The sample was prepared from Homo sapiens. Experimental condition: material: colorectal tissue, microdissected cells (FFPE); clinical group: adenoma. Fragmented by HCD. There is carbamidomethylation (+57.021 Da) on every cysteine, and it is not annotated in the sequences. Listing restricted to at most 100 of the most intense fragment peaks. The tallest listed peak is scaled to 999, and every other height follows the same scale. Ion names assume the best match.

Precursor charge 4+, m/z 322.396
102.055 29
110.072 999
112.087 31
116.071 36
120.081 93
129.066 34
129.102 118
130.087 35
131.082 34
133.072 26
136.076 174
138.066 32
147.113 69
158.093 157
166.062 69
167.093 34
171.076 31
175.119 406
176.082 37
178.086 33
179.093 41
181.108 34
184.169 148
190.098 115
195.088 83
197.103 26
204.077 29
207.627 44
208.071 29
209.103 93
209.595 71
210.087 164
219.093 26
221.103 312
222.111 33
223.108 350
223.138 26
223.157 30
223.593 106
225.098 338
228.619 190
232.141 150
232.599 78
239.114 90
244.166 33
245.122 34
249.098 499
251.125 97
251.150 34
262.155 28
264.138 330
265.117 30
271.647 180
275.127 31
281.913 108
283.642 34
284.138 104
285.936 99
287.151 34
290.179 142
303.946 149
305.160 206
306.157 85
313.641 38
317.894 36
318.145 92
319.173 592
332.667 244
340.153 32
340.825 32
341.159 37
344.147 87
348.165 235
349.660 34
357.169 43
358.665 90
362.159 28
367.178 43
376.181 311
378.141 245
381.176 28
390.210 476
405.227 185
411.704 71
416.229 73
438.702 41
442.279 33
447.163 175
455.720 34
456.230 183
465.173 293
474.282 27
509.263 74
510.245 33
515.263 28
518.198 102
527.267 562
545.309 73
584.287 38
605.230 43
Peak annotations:
102.055  Imm-E
110.072  Imm-H
112.087  Imm-R-NH3
158.093  y1-NH3
175.119  y1
181.108  internal HA-CO
197.103  internal SH-CO
209.103  internal HA
221.103  a2
222.111  y6+++
225.098  internal SH
232.141  y2
249.098  b2
251.125  y7+++
264.138  y5++
275.127  internal HH
317.894  precursor-H2O++++
319.173  y3
332.667  y6++
344.147  internal SHH-H2O
362.159  internal SHH
367.178  y7-H2O++
376.181  y7++
378.141  b3
390.210  y4
411.704  y8++
447.163  b4-H2O
465.173  b4
509.263  y5-H2O
510.245  y5-NH3
518.198  b5-H2O
527.267  y5
605.230  b6-H2O
Possible sequences:
  (-17.03)-QHESASHHASGR [very high, 99%]
Modified residues: cyclisation to pyroglutamate on the N-terminus; Elemental formula: C51H75N21O19; Theoretical neutral mass: 1285.5548 Da; Backbone bonds with an ion: 10 of 11; Neutral mass: 1285.555 Da; Residues whose order the peaks leave open: Q1-H2